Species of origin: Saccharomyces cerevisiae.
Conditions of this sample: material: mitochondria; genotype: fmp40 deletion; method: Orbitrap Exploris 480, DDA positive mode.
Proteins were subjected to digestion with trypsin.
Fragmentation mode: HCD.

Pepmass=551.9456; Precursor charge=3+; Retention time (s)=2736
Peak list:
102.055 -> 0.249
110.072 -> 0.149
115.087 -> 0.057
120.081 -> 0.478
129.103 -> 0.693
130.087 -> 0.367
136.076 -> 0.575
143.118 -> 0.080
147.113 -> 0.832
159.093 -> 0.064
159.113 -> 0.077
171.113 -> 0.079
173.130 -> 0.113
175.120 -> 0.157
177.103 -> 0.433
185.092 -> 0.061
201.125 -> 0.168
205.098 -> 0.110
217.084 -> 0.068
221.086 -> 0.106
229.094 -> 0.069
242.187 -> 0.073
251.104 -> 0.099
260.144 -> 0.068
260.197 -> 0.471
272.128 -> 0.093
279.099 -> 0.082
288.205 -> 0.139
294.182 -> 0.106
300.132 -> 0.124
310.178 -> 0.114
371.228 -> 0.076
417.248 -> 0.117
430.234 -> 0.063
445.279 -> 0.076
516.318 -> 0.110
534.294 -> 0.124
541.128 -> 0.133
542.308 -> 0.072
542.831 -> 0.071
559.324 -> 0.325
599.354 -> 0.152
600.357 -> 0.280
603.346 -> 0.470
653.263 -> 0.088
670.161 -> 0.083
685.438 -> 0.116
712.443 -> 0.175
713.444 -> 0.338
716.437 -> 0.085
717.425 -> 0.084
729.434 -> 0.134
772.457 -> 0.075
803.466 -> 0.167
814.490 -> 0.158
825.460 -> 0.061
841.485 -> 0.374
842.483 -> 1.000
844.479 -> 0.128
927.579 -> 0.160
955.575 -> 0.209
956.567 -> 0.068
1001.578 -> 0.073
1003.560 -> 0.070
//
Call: YDMKDPTSLSVELR
Conf.: very strong
Modified residues: none | Chemical formula: C71H116N18O25S | Precursor mass error: +4.2 ppm | Intensity explained: 19% | Bond coverage: 9 of 13 | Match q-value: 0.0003 | Protein match: Glutamyl-tRNA(Gln) amidotransferase subunit A, mitochondrial (HER2, Q03557) | Residues: 209-222
Peak assignments:
175.120 → y1
288.205 → y2
417.248 → y3
516.318 → y4
603.346 → y5
716.437 → y6
803.466 → y7
279.099 → b2
653.263 → b5
251.104 → a2
102.055 → E immonium
136.076 → Y immonium